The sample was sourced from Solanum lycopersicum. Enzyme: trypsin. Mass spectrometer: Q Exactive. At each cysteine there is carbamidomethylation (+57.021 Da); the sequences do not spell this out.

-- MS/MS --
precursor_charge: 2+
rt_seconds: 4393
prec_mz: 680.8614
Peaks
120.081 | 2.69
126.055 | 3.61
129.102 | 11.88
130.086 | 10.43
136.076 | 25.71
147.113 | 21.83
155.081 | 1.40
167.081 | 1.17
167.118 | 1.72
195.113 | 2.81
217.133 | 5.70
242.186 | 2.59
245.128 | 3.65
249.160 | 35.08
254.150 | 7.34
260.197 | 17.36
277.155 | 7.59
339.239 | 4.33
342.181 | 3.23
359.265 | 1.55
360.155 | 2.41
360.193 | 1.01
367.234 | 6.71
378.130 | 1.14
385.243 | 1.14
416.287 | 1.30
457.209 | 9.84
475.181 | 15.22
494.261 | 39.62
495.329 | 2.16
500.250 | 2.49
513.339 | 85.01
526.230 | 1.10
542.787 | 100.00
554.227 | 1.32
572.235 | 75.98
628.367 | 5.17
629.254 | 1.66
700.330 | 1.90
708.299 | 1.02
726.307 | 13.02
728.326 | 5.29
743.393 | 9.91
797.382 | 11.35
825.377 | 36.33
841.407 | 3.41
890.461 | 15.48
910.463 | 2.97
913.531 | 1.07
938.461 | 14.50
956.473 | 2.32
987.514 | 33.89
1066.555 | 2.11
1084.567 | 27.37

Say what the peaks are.
| m/z | ion |
|---|---|
| 147.113 | y1 |
| 260.197 | y2 |
| 359.265 | y3 |
| 416.287 | y4 |
| 513.339 | y5 |
| 628.367 | y6 |
| 743.393 | y7 |
| 890.461 | y8 |
| 987.514 | y9 |
| 494.261 | y9++ |
| 1084.567 | y10 |
| 542.787 | y10++ |
| 277.155 | b2 |
| 129.102 | y1-H2O |
| 130.086 | y1-NH3 |
| 242.186 | y2-H2O |
| 1066.555 | y10-H2O |
| 249.160 | a2 |
| 155.081 | PG internal |
| 167.118 | PP-CO internal |
| 195.113 | PP internal |
| 217.133 | PF-CO internal |
| 245.128 | PF internal |
| 254.150 | PGV internal |
| 342.181 | PPF internal |
| 360.155 | PFD internal |
| 367.234 | PGVI internal |
| 378.130 | FDD internal |
| 457.209 | PPFD internal |
| 475.181 | PFDD internal |
| 572.235 | PPFDD internal |
| 629.254 | PFDDPG internal |
| 120.081 | immonium F |
| 136.076 | immonium Y |

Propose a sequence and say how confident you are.
YIPPFDDPGVIK
Chance of being right: 99%

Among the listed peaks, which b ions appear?
b2.

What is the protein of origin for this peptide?
Threonine dehydratase 2 biosynthetic, chloroplastic (TD2, P25306), residues 234 to 245.

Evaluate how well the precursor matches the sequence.
The deviation from the calculated m/z of 680.8610 is +0.6 ppm.